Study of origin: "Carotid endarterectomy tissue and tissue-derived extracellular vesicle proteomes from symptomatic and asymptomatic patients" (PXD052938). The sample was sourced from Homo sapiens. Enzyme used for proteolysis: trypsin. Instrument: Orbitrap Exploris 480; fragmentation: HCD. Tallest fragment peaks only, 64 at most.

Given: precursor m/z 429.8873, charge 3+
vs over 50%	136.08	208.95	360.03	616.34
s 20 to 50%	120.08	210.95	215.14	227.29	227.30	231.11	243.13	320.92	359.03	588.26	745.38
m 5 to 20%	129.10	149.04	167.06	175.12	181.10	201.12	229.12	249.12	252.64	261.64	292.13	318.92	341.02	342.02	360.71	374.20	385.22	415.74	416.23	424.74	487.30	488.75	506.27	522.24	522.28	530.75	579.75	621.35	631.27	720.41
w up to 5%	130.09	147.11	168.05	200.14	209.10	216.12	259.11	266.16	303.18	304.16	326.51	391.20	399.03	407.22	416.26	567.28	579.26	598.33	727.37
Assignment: EFYQVVHTHK
Est. probability: 0.98
Competing matches: n/a
Mods: none
Elemental formula: C60H86N16O16
Calculated mass: 1286.6408 Da
Error: -0.5 ppm
Backbone bonds with an ion: 7 of 9
Precursor neutral mass: 1286.640 Da
Fragment ions: y1 at 147.11 | y3 at 385.22 | y4 at 522.28 | y4 2+ at 261.64 | y5 at 621.35 | y6 at 720.41 | y6 2+ at 360.71 | y7 2+ at 424.74 | y8 2+ at 506.27 | y1-H2O at 129.10 | y1-NH3 at 130.09 | y2-H2O at 266.16 | y4-H2O 2+ at 252.64 | y7-H2O 2+ at 415.74 | y7-NH3 2+ at 416.23 | b2-H2O at 259.11 | a2 at 249.12 | internal-YQV at 391.20 | imm. F at 120.08 | imm. Y at 136.08